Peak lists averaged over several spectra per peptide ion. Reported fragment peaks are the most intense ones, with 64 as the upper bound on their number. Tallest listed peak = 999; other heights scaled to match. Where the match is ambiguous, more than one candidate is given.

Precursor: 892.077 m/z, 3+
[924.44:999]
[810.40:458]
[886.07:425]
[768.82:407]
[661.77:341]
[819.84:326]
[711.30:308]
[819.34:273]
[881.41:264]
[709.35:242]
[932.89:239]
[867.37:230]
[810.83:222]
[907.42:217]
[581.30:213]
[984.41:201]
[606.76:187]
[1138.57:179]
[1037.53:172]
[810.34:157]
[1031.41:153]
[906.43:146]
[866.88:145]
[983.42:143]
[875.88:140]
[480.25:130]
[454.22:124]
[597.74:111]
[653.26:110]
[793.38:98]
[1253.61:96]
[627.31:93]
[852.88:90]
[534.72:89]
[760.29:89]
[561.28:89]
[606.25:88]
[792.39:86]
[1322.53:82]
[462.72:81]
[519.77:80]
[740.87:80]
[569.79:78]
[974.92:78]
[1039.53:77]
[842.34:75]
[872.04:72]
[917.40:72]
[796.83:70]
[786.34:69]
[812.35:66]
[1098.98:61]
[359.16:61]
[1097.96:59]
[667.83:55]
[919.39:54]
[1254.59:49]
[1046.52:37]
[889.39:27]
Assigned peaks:
y4 480.25
y5 +T 581.30
y6 +Q 709.35
y7 +T 810.40
y8 +N 924.44
y8^2+ 462.72
y9 +L 1037.53
y10 +T 1138.57
y10^2+ 569.79
y11 +D 1253.61
y11^2+ 627.31
y13^2+ +QV 740.87
b8 1031.41
b9^2+ +Y 597.74
b10 +Q 1322.53
b10^2+ 661.77
b11^2+ +V 711.30
b12^2+ +D 768.82
b13^2+ +T 819.34
b14^2+ +L 875.88
b15^2+ +N 932.89
b16^2+ +T 983.42
b18^2+ +QT 1097.96
y7-H2O 792.39
y7-NH3 793.38
y8-H2O 906.43
y8-NH3 907.42
y8-NH3^2+ 454.22
y10-NH3^2+ 561.28
y12-H2O^2+ 667.83
b10-NH3^2+ 653.26
b12-NH3^2+ 760.29
b13-H2O^2+ 810.34
b13-NH3^2+ 810.83
b14-H2O^2+ 866.88
b14-NH3^2+ 867.37
b16-NH3^2+ 974.92
prec-H2O^3+ 886.07
b13^2+ 13C 819.84
Peptide candidates:
1. YDEATHQWYQVDTLNTQTYAAR	high
Modified residues: none; Chemical formula: C118H168N32O40; Calculated monoisotopic mass: 2673.2096 Da; Cleavages seen: 11 of 21; Order not shown by the fragments: Y1-W8, Y19-R22

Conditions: This sample is of Zea mays origin. Fragmented by CID.